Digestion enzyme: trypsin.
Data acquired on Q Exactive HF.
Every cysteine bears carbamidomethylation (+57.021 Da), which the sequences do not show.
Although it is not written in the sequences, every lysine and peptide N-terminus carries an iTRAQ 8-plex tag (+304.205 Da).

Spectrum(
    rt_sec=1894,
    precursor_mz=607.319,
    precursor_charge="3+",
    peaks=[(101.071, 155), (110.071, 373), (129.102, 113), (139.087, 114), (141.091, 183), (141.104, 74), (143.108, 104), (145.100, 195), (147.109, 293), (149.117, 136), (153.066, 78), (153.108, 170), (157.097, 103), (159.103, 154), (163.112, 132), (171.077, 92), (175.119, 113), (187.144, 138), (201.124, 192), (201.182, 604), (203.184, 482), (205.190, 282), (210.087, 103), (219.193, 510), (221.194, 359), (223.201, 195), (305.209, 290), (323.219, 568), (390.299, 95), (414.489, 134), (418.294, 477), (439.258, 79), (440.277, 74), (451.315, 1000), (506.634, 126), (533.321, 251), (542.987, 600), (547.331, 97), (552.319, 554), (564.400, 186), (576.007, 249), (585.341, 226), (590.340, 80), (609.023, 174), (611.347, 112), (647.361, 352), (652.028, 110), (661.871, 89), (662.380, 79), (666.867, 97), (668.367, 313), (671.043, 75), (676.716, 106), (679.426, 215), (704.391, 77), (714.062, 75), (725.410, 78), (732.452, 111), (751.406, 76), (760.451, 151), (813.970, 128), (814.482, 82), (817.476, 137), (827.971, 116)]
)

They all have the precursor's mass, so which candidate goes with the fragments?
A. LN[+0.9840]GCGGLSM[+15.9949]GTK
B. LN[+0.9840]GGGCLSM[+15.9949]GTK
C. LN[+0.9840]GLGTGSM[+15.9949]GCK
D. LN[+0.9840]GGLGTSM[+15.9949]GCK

Candidate D. In terms of matched b and y ions, the counts are 4 for A, 6 for B, 7 for C and 9 for D.

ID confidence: almost certain, 99%
Peak labels: 451.315 y1, 611.347 y2, 668.367 y3, 418.294 b1, 533.321 b2, 590.340 b3, 647.361 b4, 760.451 b5, 817.476 b6, 751.406 y4-CH4SO, 390.299 a1, 732.452 a5, 305.209 intact tag